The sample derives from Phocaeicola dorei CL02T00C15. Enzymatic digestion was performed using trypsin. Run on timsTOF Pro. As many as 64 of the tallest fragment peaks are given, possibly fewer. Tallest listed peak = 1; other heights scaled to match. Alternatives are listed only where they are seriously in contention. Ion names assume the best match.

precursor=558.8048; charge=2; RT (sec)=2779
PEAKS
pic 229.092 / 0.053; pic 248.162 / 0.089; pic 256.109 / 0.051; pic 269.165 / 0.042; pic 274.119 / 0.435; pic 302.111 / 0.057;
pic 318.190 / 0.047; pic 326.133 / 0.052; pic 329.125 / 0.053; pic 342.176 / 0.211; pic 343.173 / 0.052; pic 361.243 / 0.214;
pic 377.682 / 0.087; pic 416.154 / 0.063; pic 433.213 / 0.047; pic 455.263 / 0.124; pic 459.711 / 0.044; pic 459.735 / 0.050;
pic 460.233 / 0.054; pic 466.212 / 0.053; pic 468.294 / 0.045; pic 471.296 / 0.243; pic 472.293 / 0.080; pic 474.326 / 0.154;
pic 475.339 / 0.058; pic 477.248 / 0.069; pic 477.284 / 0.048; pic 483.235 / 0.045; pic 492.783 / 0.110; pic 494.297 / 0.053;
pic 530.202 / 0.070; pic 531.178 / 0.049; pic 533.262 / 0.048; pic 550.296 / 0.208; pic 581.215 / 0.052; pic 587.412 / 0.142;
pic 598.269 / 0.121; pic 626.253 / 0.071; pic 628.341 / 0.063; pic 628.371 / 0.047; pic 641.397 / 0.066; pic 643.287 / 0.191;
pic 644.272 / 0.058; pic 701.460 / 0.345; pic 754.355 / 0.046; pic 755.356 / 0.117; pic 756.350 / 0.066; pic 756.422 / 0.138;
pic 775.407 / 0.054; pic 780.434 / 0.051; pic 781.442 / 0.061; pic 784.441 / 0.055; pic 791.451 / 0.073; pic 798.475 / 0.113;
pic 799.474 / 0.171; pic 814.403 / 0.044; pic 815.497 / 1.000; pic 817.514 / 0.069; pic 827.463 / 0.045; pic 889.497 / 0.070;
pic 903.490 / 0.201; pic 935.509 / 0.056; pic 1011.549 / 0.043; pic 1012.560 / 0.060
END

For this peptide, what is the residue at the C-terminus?
K = lysine.

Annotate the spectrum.
y7 815.497; a2 274.119; y6 701.460; y3 361.243; int(NNL) 342.176; prec-NH3^2+ 550.296; b5 643.287; y4 474.326; y5 587.412; int(NNLI) 455.263; y7-NH3 798.475; y8-NH3^2+ 492.783; y2 248.162; b5-NH3 626.253; b4 530.202; b3 416.154; b2 302.111; int(NN) 229.092

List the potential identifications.
DWNNLILTK (confidence 99%)

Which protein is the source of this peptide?
RagB/SusD family nutrient uptake outer membrane protein (FSA04_01035, A0A5C6K006), residues 306 to 314 (other genes whose proteins hold it: 3).

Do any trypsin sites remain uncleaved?
Missed cleavages: none.